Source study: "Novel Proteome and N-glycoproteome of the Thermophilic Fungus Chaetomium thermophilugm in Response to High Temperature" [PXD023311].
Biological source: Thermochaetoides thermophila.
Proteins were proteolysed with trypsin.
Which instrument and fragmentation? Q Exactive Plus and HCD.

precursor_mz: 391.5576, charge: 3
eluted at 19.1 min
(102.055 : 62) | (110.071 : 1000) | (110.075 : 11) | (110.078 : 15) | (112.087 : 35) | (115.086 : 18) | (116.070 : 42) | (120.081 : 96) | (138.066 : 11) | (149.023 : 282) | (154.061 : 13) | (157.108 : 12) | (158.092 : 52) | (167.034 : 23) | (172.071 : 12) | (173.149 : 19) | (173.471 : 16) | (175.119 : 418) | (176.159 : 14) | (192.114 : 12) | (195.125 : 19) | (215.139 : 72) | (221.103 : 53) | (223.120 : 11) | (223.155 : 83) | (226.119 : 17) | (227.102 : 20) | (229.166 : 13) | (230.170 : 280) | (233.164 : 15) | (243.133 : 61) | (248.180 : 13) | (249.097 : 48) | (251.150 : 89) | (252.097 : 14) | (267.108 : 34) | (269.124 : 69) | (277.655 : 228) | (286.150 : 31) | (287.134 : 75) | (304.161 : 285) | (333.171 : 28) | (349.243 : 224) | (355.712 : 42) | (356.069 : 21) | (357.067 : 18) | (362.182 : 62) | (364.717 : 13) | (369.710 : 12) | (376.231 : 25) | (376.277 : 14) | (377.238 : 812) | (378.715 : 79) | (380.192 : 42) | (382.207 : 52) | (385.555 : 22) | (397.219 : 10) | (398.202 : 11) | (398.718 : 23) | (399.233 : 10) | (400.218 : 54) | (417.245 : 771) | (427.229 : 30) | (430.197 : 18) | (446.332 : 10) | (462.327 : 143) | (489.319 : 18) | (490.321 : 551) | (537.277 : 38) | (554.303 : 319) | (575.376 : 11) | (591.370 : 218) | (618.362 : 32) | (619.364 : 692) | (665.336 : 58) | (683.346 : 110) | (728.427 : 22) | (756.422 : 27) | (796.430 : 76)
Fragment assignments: y1 (175.119); y2 (304.161); y3 (417.245); y4 (554.303); y4 2+ (277.655); y5 (683.346); y6 (796.430); y6 2+ (398.718); b1 (377.238); b2 (490.321); b3 (619.364); b4 (756.422); b4 2+ (378.715); y1-H2O (157.108); y1-NH3 (158.092); y2-H2O (286.150); y2-NH3 (287.134); y3-H2O (399.233); y3-NH3 (400.218); y4-NH3 (537.277); y5-H2O (665.336); y5-H2O 2+ (333.171); b4-H2O 2+ (369.710); a1 (349.243); a2 (462.327); a3 (591.370); a4 (728.427); p-H2O 3+ (385.555); internal LE-CO (215.139); internal HL-CO (223.155); internal LE (243.133); internal EH-H2O (249.097); internal HL (251.150); internal EH (267.108); internal LEH-H2O (362.182); internal LEH (380.192); imm E (102.055); imm H (110.071); imm R-NH3 (112.087); imm F (120.081); tag ion (230.170)
First choice: (tmt)-FLEHLER, probability 99%
Mods: a TMT 6/10/11-plex tag on the N-terminus
Formula: C51[13C]4H86N13[15N]O14
Precursor mass error: -3.6 ppm
Share of listed intensity explained: 87%
Bonds covered: 6 of 6
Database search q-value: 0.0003
Protein match: CTLH domain-containing protein (CTHT_0061820, G0SFF1)
Species: Chaetomium thermophilum
Measured neutral mass: 1171.651 Da